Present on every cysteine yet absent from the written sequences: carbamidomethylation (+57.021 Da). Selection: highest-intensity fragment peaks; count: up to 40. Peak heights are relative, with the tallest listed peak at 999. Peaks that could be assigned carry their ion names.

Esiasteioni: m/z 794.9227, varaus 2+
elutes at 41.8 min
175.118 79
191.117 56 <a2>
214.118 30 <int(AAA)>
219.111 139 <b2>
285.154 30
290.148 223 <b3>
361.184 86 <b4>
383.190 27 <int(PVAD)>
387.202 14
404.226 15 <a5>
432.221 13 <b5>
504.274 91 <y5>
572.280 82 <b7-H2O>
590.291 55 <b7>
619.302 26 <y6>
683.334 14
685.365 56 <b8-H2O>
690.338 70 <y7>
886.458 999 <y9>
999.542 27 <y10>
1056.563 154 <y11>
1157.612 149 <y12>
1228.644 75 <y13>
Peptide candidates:
* AFAAATGIPVADTQAGK (prob. 0.99)
Molecular formula: C70H113N19O23
Calculated mass: 1587.8257 Da
Mass error: +3.3 ppm
Intensity explained: 95%
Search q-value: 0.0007
Residues the ladder does not order: A1-F2, P9-V10, T13-K17

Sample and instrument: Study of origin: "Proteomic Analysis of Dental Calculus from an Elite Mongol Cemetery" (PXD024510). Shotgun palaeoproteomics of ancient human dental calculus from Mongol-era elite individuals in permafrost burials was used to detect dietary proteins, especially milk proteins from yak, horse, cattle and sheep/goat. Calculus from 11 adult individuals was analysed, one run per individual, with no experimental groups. Experimental condition: organism: Homo sapiens; material: dental calculus (archaeological); extract: SP3 protein extraction, trypsin digest. The sample was digested using trypsin.